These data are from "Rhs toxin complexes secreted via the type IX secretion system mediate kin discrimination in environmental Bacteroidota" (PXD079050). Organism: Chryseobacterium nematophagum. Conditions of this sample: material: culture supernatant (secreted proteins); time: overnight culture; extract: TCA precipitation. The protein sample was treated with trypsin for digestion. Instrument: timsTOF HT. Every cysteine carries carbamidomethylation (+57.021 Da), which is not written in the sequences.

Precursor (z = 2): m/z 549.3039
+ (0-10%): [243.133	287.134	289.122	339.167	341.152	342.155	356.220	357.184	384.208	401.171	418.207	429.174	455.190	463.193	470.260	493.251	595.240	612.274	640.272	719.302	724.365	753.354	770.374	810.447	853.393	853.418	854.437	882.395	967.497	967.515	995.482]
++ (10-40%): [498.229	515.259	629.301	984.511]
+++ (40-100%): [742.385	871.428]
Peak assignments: y3 = 418.207, y4 = 515.259, y5 = 629.301, y6 = 742.385, y7 = 871.428, y8 = 984.511, b3 = 356.220, y2-NH3 = 287.134, y4-NH3 = 498.229, y5-NH3 = 612.274, y7-H2O = 853.418, internal-IE = 243.133, internal-NPNE = 455.190, internal-IELN = 470.260
Proposed peptide: IIELNPNER
ID confidence: 99%
Close rivals: none close
Bond coverage: 6 of 8
Order not fixed by the main ion series: N7-R9